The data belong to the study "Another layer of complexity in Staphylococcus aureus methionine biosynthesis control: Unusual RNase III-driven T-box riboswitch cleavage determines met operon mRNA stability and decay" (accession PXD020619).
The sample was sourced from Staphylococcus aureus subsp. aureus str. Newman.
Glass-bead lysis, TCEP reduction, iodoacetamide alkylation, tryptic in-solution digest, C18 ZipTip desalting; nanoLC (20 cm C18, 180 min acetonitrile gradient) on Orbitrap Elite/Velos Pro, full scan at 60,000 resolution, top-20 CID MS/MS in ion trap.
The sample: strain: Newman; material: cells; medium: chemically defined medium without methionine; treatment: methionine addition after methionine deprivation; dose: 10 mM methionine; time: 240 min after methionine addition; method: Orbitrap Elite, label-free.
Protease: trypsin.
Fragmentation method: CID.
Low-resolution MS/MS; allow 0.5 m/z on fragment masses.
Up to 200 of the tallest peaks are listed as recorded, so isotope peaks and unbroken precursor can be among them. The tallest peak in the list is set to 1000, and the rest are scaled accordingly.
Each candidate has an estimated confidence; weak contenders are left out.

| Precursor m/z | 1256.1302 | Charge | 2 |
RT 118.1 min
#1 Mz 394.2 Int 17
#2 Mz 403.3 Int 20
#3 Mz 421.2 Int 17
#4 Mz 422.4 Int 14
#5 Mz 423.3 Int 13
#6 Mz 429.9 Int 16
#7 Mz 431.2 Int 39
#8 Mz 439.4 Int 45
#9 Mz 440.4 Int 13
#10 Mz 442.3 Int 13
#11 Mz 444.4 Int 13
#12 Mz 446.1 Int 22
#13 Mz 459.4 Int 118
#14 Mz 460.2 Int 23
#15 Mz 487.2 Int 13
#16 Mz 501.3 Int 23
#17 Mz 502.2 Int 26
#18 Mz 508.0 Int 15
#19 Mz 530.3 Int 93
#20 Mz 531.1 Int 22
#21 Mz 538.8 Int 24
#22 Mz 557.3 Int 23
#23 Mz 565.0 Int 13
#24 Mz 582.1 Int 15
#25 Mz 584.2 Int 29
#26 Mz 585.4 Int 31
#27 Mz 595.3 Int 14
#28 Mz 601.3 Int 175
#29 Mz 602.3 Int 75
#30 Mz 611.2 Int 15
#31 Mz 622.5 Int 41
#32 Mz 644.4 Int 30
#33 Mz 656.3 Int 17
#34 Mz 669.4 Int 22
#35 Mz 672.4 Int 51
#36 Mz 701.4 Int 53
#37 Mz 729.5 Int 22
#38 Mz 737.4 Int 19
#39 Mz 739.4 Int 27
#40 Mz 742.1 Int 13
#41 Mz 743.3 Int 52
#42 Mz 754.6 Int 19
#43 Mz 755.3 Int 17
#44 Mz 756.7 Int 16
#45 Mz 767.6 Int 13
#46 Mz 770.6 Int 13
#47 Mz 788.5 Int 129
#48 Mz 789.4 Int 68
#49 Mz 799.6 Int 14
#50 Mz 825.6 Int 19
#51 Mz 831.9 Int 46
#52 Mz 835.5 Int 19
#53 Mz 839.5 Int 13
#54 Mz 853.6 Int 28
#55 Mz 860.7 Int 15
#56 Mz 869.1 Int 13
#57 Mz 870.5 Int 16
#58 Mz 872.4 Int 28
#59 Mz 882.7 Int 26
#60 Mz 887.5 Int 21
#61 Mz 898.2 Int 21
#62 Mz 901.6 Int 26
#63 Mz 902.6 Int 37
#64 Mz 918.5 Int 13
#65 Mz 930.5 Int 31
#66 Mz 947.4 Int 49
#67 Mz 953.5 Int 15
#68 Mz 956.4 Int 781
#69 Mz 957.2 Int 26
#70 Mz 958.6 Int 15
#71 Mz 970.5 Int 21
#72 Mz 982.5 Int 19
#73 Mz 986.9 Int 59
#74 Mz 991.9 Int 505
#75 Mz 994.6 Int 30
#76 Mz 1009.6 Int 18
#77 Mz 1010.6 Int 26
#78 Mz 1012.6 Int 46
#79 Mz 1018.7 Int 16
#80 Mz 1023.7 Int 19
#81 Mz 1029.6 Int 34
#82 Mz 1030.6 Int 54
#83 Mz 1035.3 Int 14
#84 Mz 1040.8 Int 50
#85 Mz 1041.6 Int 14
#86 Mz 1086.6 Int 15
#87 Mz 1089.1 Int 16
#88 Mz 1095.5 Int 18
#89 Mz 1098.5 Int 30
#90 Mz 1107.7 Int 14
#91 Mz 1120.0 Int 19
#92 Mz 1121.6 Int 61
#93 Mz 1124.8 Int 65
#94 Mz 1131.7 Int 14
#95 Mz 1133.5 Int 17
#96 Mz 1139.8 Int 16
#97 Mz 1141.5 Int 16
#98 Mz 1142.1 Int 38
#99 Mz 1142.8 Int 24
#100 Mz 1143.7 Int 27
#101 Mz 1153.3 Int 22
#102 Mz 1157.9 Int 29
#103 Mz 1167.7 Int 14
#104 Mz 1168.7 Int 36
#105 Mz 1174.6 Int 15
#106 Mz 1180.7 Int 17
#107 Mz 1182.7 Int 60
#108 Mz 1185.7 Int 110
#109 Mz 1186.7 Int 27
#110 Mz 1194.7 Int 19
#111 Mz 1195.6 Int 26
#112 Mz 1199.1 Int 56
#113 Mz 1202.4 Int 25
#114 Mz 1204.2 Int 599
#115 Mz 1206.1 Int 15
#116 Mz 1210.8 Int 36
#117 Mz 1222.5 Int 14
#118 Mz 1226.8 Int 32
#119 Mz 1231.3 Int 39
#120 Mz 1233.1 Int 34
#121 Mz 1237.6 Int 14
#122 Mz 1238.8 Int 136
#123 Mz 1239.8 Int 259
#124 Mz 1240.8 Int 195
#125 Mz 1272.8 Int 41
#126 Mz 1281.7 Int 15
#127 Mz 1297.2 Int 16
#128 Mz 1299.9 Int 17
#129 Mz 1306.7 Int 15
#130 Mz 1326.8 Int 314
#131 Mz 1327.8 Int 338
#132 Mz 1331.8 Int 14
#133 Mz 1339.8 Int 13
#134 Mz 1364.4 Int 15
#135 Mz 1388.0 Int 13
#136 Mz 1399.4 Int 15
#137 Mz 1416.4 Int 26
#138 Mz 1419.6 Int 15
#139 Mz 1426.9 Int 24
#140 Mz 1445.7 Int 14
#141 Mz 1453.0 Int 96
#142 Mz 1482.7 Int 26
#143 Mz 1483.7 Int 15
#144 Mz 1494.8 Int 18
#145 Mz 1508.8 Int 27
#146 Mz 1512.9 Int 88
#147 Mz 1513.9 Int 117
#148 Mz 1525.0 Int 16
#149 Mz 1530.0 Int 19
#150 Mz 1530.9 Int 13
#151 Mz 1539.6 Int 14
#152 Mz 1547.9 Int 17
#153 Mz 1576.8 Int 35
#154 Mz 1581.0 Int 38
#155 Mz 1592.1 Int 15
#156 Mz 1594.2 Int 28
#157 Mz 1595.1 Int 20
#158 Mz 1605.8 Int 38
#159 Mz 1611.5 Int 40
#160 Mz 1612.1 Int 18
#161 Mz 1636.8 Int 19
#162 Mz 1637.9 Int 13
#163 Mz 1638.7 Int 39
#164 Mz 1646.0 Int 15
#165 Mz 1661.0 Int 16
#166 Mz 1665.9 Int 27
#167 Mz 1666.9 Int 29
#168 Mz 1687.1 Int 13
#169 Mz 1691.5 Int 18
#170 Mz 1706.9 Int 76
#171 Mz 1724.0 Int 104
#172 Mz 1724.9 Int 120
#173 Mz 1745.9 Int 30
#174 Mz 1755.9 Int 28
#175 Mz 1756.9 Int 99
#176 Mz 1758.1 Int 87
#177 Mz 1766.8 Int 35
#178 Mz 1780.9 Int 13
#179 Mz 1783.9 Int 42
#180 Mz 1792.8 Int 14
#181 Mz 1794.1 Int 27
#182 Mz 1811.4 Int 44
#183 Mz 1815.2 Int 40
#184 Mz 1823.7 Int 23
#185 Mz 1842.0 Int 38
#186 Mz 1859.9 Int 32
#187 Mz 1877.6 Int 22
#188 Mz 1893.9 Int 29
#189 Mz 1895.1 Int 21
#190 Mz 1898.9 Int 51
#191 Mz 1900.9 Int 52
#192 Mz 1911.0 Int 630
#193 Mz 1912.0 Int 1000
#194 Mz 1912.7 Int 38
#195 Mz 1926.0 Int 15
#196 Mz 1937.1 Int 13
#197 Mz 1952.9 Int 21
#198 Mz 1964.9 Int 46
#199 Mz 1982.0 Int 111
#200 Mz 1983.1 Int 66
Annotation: a(3) at 403.3; b(3) at 431.2; y(4) at 459.4; y(4)+i at 460.2; b(4) at 530.3; b(4)+i at 531.1; b(5)-NH3 at 584.2; b(5) at 601.3; b(5)+i at 602.3; y(6) at 644.4; y(7) at 701.4; y(8) at 788.5; y(8)+i at 789.4; y(9) at 901.6; y(18)^2 at 956.4; y(19)^2 at 991.9; y(10)-NH3 at 1012.6; y(10) at 1029.6; y(11) at 1142.8; b(10)-NH3 at 1168.7; b(10) at 1185.7; b(10)+i at 1186.7; y(12) at 1239.8; y(12)+i at 1240.8; y(13) at 1326.8; b(13) at 1482.7; b(13)+i at 1483.7; y(14) at 1512.9; b(15)-NH3 at 1706.9; b(15) at 1724.0; b(15)+i at 1724.9; y(16) at 1756.9; y(18) at 1911.0; y(19) at 1982.0; y(19)+i at 1983.1
Suggested sequence: [+57.0215]-VNC[+57.0215]VAPGPFWSPLQISGGQPQSK, 0.70
Measured neutral mass: 2510.246 Da